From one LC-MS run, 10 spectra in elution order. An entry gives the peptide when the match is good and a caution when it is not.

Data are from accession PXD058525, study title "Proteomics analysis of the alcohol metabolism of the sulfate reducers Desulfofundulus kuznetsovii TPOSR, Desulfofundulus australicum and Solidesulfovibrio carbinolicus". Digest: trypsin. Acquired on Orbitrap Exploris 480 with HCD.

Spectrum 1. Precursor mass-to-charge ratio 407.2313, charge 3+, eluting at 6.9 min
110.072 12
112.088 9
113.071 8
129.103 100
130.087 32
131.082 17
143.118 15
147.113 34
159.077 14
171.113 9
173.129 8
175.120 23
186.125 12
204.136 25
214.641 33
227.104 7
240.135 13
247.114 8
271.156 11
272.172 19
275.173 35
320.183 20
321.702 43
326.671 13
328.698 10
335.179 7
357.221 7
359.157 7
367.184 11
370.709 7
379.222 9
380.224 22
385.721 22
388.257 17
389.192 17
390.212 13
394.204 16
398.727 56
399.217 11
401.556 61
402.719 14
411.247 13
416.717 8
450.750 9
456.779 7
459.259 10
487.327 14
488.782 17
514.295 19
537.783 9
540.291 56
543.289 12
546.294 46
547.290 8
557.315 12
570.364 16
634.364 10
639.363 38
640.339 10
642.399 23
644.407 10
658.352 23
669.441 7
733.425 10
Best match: KDDKVM[Oxidation]VIAGK (near certain, 99%)
Theoretical neutral mass: 1218.6642 Da
Error: +6.4 ppm
Assignments:
129.103 → y1-H2O
130.087 → y1-NH3
147.113 → y1
186.125 → y2-H2O
204.136 → y2
227.104 → b2-NH3
275.173 → y3
359.157 → b3
367.184 → b6²⁺
388.257 → y4
401.556 → prec-NH3³⁺
416.717 → b7²⁺
456.779 → y9-CH4SO²⁺
487.327 → y5
488.782 → y9²⁺
514.295 → y10-CH4SO²⁺
537.783 → y10-NH3²⁺
546.294 → y10²⁺
570.364 → y6-CH4SO
634.364 → y6
733.425 → y7

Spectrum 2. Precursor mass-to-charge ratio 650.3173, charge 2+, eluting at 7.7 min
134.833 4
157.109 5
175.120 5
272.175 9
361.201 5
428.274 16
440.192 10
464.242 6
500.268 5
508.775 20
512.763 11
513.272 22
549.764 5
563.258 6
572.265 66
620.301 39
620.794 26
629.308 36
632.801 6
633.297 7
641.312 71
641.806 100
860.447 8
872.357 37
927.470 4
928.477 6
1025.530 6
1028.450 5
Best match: [Gln->pyro-Glu]-QGDRPYGDRPR (near certain, 99%)
Theoretical neutral mass: 1298.6116 Da
Error: +6.5 ppm
Assignments:
157.109 → y1-H2O
175.120 → y1
272.175 → y2
428.274 → y3
440.192 → b4
500.268 → y8-NH3²⁺
508.775 → y8²⁺
563.258 → b10²⁺
641.312 → prec-H2O²⁺
641.806 → prec-NH3²⁺
860.447 → y7
872.357 → b8
1028.450 → b9

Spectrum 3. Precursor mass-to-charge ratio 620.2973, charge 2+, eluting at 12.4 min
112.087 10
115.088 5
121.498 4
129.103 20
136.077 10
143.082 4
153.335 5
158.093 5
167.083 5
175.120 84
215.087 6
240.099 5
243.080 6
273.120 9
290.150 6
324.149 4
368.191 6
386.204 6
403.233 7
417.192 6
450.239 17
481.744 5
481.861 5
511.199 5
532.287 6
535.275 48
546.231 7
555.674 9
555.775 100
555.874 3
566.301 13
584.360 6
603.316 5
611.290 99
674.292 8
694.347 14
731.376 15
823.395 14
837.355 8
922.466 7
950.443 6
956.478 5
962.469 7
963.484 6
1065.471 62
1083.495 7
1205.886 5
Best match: EMREQYLDR (near certain, 99%)
Theoretical neutral mass: 1238.5714 Da
Error: +7.0 ppm
Assignments:
112.087 → Imm-R-NH3
136.077 → Imm-Y
158.093 → y1-NH3
175.120 → y1
243.080 → b2-H2O
273.120 → y2-NH3
290.150 → y2
386.204 → y3-NH3
403.233 → y3
417.192 → b3
481.744 → y7-NH3²⁺
546.231 → b4
555.775 → y8²⁺
566.301 → y4
611.290 → prec-H2O²⁺
674.292 → b5
694.347 → y5
823.395 → y6
837.355 → b6
950.443 → b7
962.469 → y7-NH3
1065.471 → b8

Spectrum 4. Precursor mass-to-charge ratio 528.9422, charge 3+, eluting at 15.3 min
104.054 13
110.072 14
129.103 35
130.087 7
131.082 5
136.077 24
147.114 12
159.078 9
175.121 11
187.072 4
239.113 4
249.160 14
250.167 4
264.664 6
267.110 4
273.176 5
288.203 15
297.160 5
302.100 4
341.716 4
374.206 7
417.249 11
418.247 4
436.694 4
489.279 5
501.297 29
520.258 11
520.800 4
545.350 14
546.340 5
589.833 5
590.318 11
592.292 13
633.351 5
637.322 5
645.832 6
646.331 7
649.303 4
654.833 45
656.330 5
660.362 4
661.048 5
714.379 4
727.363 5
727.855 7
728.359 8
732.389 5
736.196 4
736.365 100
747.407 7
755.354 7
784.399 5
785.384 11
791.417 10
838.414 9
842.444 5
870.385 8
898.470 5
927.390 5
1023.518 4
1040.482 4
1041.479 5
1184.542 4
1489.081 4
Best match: LYERFESDKELR (near certain, 99%)
Theoretical neutral mass: 1583.7944 Da
Error: +6.6 ppm
Assignments:
136.077 → Imm-Y
175.121 → y1
249.160 → a2
264.664 → y4-NH3²⁺
273.176 → y4²⁺
288.203 → y2
374.206 → y6²⁺
417.249 → y3
520.258 → int RFES
545.350 → y4
590.318 → y9²⁺
645.832 → y10-H2O²⁺
646.331 → y10-NH3²⁺
649.303 → b10²⁺
654.833 → y10²⁺
660.362 → y5
727.363 → y11-H2O²⁺
727.855 → y11-NH3²⁺
728.359 → y11-NH3²⁺ iso1
736.365 → y11²⁺
747.407 → y6
838.414 → b6
1023.518 → y8
1040.482 → b8
1041.479 → b8 iso1

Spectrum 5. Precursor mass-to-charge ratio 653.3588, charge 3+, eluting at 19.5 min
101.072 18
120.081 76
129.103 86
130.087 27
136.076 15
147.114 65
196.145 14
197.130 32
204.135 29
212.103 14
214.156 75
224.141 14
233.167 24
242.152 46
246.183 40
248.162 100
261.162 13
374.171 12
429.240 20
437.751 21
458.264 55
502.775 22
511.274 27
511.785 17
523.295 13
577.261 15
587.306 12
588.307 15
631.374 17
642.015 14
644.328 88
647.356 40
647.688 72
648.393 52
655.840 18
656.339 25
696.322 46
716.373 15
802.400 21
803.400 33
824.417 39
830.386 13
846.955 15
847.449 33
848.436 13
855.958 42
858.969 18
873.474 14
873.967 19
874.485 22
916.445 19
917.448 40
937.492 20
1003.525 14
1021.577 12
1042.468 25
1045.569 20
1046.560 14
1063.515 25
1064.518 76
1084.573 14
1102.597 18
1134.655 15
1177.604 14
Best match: QILRHPEFIKGEFDTK (near certain, 99%)
Theoretical neutral mass: 1957.0421 Da
Error: +6.3 ppm
Assignments:
101.072 → a1
120.081 → Imm-F
129.103 → y1-H2O
130.087 → y1-NH3
147.114 → y1
214.156 → a2
224.141 → b2-H2O
233.167 → int FI-CO
242.152 → b2
248.162 → y2
261.162 → int FI
374.171 → int PEF
429.240 → b7-NH3²⁺
437.751 → b7²⁺
502.775 → b8-NH3²⁺
631.374 → b5-NH3
647.356 → prec-H2O³⁺
647.688 → prec-NH3³⁺
648.393 → b5
655.840 → y11²⁺
656.339 → y11²⁺ iso1
696.322 → y6
824.417 → y7
846.955 → b14-H2O²⁺
847.449 → b14-NH3²⁺
855.958 → b14²⁺
858.969 → y14²⁺
874.485 → b7
937.492 → y8
1021.577 → b8
1084.573 → y9
1134.655 → b9
Probable second peptide in the scan: QLFNSQEPDVK (2+), giving y2 246.183, y4 458.264, y5 587.306, y7 802.400, y8 916.445, y9 1063.515

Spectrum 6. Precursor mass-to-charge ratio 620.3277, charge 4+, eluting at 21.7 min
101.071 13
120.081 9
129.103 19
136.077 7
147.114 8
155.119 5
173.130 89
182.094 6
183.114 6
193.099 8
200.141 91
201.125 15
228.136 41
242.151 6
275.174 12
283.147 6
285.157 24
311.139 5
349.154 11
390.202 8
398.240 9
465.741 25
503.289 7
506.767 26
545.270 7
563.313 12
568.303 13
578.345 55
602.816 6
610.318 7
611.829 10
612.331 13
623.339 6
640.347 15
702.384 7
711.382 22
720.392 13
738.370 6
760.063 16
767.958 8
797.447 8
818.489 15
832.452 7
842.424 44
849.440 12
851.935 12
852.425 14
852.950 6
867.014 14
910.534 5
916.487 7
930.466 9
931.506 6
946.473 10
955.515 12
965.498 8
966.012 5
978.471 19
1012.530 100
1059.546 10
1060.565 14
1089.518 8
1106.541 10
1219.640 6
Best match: SLGYQVKPDGTILQEETGEGTKK (very likely, 90%)
Theoretical neutral mass: 2477.2649 Da
Error: +6.7 ppm
Assignments:
101.071 → Imm-Q
129.103 → y1-H2O
136.077 → Imm-Y
147.114 → y1
173.130 → a2
183.114 → b2-H2O
201.125 → b2
349.154 → int GYQ
545.270 → y10-NH3²⁺
568.303 → y16³⁺
610.318 → y11²⁺
702.384 → y7-H2O
720.392 → y7
760.063 → y21³⁺
849.440 → y8
851.935 → y16²⁺
930.466 → b17²⁺
978.471 → y9
1089.518 → y10-NH3
1106.541 → y10
1219.640 → y11
Probable second peptide in the scan: NIGIMAHIDAGK (2+), giving b2 228.136, y3 275.174, b3 285.157, y4 390.202, b4 398.240, y5 503.289, y6 640.347, y7 711.382, y8 842.424, y9 955.515, b9 965.498, y10 1012.530

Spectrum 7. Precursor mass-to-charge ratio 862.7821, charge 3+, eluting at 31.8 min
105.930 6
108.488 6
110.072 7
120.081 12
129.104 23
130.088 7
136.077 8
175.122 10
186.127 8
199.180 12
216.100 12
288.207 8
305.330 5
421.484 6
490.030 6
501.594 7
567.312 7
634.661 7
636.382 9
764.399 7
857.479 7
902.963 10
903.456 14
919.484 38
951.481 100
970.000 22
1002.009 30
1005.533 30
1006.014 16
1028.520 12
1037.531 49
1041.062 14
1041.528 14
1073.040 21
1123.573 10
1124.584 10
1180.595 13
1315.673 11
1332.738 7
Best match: LLNTAATPPFPIEDRIDASEM[Oxidation]LR (very likely, 90%)
Theoretical neutral mass: 2585.3159 Da
Error: +3.3 ppm
Assignments:
120.081 → Imm-F
175.122 → y1
199.180 → a2
216.100 → int NT
288.207 → y2
567.312 → b6-NH3
902.963 → y15²⁺
903.456 → y15²⁺ iso1
919.484 → y16-CH4SO²⁺
951.481 → y16²⁺
1002.009 → y17²⁺
1005.533 → y18-CH4SO²⁺
1028.520 → y18-H2O²⁺
1037.531 → y18²⁺
1073.040 → y19²⁺
1123.573 → y20²⁺
1180.595 → y21²⁺

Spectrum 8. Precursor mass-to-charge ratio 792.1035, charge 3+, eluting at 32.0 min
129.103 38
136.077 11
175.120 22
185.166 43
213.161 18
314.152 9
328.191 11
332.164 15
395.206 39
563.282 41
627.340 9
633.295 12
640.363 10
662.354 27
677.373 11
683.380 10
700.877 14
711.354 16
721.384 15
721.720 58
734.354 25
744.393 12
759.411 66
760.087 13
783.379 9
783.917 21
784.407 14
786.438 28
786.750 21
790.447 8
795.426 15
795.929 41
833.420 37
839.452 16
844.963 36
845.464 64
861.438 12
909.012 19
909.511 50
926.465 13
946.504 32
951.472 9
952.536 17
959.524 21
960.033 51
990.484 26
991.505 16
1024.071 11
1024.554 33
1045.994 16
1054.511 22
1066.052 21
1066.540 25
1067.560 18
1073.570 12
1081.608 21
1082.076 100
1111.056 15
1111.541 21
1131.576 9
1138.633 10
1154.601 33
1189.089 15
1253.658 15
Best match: VLDETKVNAALIREVVNDGYR (very likely, 90%)
Theoretical neutral mass: 2373.2652 Da
Error: +9.9 ppm
Assignments:
136.077 → Imm-Y
175.120 → y1
185.166 → a2
213.161 → b2
328.191 → b3
395.206 → y3
721.384 → y19³⁺
795.426 → y14²⁺
844.963 → y15²⁺
845.464 → y15²⁺ iso1
909.012 → y16²⁺

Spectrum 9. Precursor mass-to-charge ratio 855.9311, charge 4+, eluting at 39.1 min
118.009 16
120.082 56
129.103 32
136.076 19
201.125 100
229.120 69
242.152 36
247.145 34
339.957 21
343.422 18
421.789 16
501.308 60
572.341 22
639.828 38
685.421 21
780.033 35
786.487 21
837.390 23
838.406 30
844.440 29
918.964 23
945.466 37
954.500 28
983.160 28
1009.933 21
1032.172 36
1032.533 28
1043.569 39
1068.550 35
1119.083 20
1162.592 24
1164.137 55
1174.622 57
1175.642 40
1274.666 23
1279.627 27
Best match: EVVFLDDGEMVRIDAGSWQVMDAATLAPKEK (toss-up, 60%)
Assignments:
120.082 → Imm-F
129.103 → y1-H2O
201.125 → a2
229.120 → b2
242.152 → y4-H2O²⁺
501.308 → y4
572.341 → y5
685.421 → y6
786.487 → y7
1043.569 → y10
1174.622 → y11

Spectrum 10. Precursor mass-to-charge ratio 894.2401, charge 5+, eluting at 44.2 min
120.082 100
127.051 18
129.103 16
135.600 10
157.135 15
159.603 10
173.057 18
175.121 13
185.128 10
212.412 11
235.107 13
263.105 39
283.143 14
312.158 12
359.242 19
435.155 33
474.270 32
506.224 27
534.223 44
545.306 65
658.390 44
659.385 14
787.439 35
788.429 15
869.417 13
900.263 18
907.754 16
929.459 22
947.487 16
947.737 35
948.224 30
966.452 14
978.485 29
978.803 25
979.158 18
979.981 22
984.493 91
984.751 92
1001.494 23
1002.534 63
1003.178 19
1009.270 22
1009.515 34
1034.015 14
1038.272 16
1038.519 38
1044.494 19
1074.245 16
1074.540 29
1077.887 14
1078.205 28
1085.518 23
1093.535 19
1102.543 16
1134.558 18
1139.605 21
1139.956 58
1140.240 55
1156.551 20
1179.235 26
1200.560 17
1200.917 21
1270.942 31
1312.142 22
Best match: GDFDVFANGKPVDVGNLVYQLDHQENHEDLVSQEIADAIR (very likely, 90%)
Theoretical neutral mass: 4466.1415 Da
Error: +5.1 ppm
Assignments:
120.082 → Imm-F
173.057 → b2
175.121 → y1
312.158 → int PVD
359.242 → y3
435.155 → b4
474.270 → y4
534.223 → b5
545.306 → y5
658.390 → y6
787.439 → y7
1002.534 → y9
1312.142 → y22²⁺